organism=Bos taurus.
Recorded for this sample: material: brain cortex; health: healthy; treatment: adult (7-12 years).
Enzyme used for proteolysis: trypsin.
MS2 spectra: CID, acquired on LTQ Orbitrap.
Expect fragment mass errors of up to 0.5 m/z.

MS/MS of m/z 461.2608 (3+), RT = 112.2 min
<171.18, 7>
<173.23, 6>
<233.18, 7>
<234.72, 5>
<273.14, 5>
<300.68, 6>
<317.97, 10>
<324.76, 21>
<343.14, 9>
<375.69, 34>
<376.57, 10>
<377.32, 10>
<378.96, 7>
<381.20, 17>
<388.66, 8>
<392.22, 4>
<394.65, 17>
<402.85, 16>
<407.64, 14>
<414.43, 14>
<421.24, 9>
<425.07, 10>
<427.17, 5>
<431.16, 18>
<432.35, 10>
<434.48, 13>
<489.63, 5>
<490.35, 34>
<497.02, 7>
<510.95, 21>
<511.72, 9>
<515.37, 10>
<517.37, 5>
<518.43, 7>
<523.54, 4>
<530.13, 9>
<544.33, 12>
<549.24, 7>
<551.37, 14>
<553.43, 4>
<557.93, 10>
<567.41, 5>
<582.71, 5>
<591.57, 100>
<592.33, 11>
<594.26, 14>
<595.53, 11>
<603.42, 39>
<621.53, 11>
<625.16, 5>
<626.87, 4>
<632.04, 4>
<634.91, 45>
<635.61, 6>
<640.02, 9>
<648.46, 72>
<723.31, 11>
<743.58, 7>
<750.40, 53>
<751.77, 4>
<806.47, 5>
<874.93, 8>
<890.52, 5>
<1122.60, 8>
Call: ISC(cam)FLLPHPGLK (99%)
Mods: carbamidomethylation on C3
Elemental formula: C65H104N16O15S
Theoretical neutral mass: 1380.7588 Da
Precursor mass error: +1.3 ppm
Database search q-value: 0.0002
Protein: Atlastin-1 (ATL1, Q58D72)
Location: 264-275
Organism: Bos taurus
Fragment annotation:
591.57: y10++
648.46: y6
634.91: y11++
603.42: b5-H2O
490.35: b4-H2O
324.76: y6++
394.65: y10+++
381.20: y7++
551.37: y5
414.43: y4
621.53: b5
343.14: b3-H2O
1122.60: b10
173.23: a2